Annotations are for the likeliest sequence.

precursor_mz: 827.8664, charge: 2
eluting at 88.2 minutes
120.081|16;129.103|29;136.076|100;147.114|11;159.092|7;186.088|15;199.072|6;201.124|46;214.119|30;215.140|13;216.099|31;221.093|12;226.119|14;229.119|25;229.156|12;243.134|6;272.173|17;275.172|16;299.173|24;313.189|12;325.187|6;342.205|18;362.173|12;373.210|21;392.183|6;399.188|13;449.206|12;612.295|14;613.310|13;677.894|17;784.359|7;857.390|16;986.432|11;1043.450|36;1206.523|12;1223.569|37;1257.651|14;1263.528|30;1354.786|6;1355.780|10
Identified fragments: 129.103 is y_1-H2O; 136.076 is immonium Y; 147.114 is y_1; 201.124 is a_2; 221.093 is internal YG; 229.119 is b_2; 275.172 is y_3; 392.183 is b_3; 449.206 is b_4; 857.390 is y_8; 986.432 is y_9; 1043.450 is y_10; 1206.523 is y_11; 1263.528 is y_12
Hits:
1. DLYGYGESYNSMAGK [99%]
Modified residues: none | Elemental formula: C72H103N17O26S | Bonds covered: 8 of 14 | Protein: Cytochrome b5 heme-binding domain-containing protein (NEMVEDRAFT_v1g28213, A7SHQ1) | Precursor neutral mass: 1653.718 Da | Order not shown by the fragments: D1-L2, S8-M12, A13-G14

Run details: Source species: Nematostella vectensis. The sample: material: whole polyps (3 females pooled); strain: North Carolina population; treatment: control (20 °C, normal conditions). Proteins were digested with trypsin. Note that the data were acquired on Q Exactive with HCD fragmentation.